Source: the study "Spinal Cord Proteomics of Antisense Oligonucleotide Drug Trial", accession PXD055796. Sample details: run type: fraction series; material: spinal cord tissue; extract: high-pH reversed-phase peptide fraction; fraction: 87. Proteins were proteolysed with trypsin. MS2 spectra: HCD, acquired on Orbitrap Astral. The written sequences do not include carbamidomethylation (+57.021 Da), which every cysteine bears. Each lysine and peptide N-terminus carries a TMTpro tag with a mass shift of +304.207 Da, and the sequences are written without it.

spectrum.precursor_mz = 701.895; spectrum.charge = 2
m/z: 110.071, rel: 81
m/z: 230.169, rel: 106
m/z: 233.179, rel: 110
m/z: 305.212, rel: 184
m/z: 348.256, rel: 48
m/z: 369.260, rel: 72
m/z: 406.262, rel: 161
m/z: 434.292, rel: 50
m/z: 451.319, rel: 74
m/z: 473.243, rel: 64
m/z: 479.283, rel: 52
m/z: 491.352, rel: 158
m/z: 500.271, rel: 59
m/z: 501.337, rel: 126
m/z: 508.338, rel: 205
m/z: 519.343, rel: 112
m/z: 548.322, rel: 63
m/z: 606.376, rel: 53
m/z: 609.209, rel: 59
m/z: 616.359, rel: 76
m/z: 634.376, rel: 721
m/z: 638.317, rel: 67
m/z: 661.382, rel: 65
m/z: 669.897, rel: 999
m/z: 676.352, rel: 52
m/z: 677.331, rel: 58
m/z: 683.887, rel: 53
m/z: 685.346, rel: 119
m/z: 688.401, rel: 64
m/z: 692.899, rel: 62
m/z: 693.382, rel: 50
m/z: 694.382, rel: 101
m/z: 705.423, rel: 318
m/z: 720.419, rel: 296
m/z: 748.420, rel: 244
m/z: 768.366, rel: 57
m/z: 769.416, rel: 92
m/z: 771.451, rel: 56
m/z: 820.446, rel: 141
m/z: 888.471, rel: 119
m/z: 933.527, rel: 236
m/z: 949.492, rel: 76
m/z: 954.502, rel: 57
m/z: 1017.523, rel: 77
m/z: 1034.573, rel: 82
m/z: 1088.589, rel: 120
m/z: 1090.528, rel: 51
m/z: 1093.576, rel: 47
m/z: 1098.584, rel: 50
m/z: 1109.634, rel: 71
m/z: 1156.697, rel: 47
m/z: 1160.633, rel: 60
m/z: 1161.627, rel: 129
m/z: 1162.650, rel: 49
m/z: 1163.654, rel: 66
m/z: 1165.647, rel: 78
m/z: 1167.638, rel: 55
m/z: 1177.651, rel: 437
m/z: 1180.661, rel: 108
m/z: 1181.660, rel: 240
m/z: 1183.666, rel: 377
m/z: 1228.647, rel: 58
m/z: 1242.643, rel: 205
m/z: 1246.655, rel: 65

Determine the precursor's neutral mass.
Taking the proton mass 1.00728 off the m/z and then multiplying by 2 gives 1401.775 Da.

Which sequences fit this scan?
TIDNM[Oxidation]GK - 0.99

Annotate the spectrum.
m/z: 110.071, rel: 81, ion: ?
m/z: 230.169, rel: 106, ion: ?
m/z: 233.179, rel: 110, ion: ?
m/z: 305.212, rel: 184, ion: tag ion
m/z: 348.256, rel: 48, ion: ?
m/z: 369.260, rel: 72, ion: ?
m/z: 406.262, rel: 161, ion: b1
m/z: 434.292, rel: 50, ion: y1-NH3
m/z: 451.319, rel: 74, ion: y1
m/z: 473.243, rel: 64, ion: ?
m/z: 479.283, rel: 52, ion: ?
m/z: 491.352, rel: 158, ion: a2
m/z: 500.271, rel: 59, ion: ?
m/z: 501.337, rel: 126, ion: b2-H2O
m/z: 508.338, rel: 205, ion: y2
m/z: 519.343, rel: 112, ion: b2
m/z: 548.322, rel: 63, ion: ?
m/z: 606.376, rel: 53, ion: a3
m/z: 609.209, rel: 59, ion: ?
m/z: 616.359, rel: 76, ion: b3-H2O
m/z: 634.376, rel: 721, ion: b3
m/z: 638.317, rel: 67, ion: ?
m/z: 661.382, rel: 65, ion: ?
m/z: 669.897, rel: 999, ion: parent-CH4SO++
m/z: 676.352, rel: 52, ion: ?
m/z: 677.331, rel: 58, ion: ?
m/z: 683.887, rel: 53, ion: ?
m/z: 685.346, rel: 119, ion: ?
m/z: 688.401, rel: 64, ion: ?
m/z: 692.899, rel: 62, ion: parent-H2O++
m/z: 693.382, rel: 50, ion: parent-NH3++
m/z: 694.382, rel: 101, ion: ?
m/z: 705.423, rel: 318, ion: y4-CH4SO
m/z: 720.419, rel: 296, ion: a4
m/z: 748.420, rel: 244, ion: b4
m/z: 768.366, rel: 57, ion: ?
m/z: 769.416, rel: 92, ion: y4
m/z: 771.451, rel: 56, ion: ?
m/z: 820.446, rel: 141, ion: y5-CH4SO
m/z: 888.471, rel: 119, ion: b6-CH4SO
m/z: 933.527, rel: 236, ion: y6-CH4SO
m/z: 949.492, rel: 76, ion: ?
m/z: 954.502, rel: 57, ion: ?
m/z: 1017.523, rel: 77, ion: ?
m/z: 1034.573, rel: 82, ion: ?
m/z: 1088.589, rel: 120, ion: ?
m/z: 1090.528, rel: 51, ion: ?
m/z: 1093.576, rel: 47, ion: ?
m/z: 1098.584, rel: 50, ion: ?
m/z: 1109.634, rel: 71, ion: ?
m/z: 1156.697, rel: 47, ion: ?
m/z: 1160.633, rel: 60, ion: ?
m/z: 1161.627, rel: 129, ion: ?
m/z: 1162.650, rel: 49, ion: ?
m/z: 1163.654, rel: 66, ion: ?
m/z: 1165.647, rel: 78, ion: ?
m/z: 1167.638, rel: 55, ion: ?
m/z: 1177.651, rel: 437, ion: ?
m/z: 1180.661, rel: 108, ion: ?
m/z: 1181.660, rel: 240, ion: ?
m/z: 1183.666, rel: 377, ion: ?
m/z: 1228.647, rel: 58, ion: ?
m/z: 1242.643, rel: 205, ion: ?
m/z: 1246.655, rel: 65, ion: ?